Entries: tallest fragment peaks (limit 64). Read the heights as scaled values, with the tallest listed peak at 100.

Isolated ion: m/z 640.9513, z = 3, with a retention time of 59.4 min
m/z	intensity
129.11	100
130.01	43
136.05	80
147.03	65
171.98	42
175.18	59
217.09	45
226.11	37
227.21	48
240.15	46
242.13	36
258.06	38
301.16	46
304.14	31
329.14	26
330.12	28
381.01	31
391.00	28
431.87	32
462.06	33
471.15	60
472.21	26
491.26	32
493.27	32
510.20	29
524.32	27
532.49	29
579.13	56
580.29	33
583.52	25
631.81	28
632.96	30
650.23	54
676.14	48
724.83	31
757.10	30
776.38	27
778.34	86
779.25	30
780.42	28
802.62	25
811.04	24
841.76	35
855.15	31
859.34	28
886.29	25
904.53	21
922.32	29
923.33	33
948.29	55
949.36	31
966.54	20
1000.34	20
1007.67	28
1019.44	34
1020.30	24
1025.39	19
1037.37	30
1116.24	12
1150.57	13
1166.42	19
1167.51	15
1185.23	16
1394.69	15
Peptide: NGEPEEDMAGLQAFQER
Confidence in the match: 0.99
Mods: none
Molecular formula: C79H121N23O31S
Mass error: +0.1 ppm
Protein match: Nuclear pore complex protein Nup155 (nup155.L, Q7ZWL0)
Protein's organism: Xenopus laevis
Precursor neutral mass: 1919.832 Da
Annotated peaks:
129.11	100	unassigned
130.01	43	unassigned
136.05	80	unassigned
147.03	65	unassigned
171.98	42	b2
175.18	59	y1
217.09	45	unassigned
226.11	37	unassigned
227.21	48	unassigned
240.15	46	unassigned
242.13	36	unassigned
258.06	38	unassigned
301.16	46	b3
304.14	31	y2
329.14	26	unassigned
330.12	28	unassigned
381.01	31	unassigned
391.00	28	unassigned
431.87	32	y3
462.06	33	unassigned
471.15	60	unassigned
472.21	26	unassigned
491.26	32	unassigned
493.27	32	unassigned
510.20	29	y9++ or b5-NH3
524.32	27	unassigned
532.49	29	unassigned
579.13	56	y4
580.29	33	unassigned
583.52	25	unassigned
631.81	28	unassigned
632.96	30	unassigned
650.23	54	y5
676.14	48	unassigned
724.83	31	unassigned
757.10	30	unassigned
776.38	27	unassigned
778.34	86	y6
779.25	30	y6 isotope
780.42	28	unassigned
802.62	25	unassigned
811.04	24	y14++
841.76	35	unassigned
855.15	31	unassigned
859.34	28	unassigned
886.29	25	unassigned
904.53	21	unassigned
922.32	29	unassigned
923.33	33	unassigned
948.29	55	y8
949.36	31	y8 isotope
966.54	20	unassigned
1000.34	20	unassigned
1007.67	28	unassigned
1019.44	34	y9
1020.30	24	y9 isotope
1025.39	19	unassigned
1037.37	30	unassigned
1116.24	12	unassigned
1150.57	13	y10
1166.42	19	unassigned
1167.51	15	unassigned
1185.23	16	unassigned
1394.69	15	y12

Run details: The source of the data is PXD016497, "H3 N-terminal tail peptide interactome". Sample origin: Xenopus laevis. Sample details: material: egg extract; extract: biotinylated H3.3 N-terminal tail peptide pull-down, streptavidin beads. Protease used: trypsin. Which instrument and fragmentation? Orbitrap Fusion and HCD. Fragment m/z values are accurate only to about 0.5.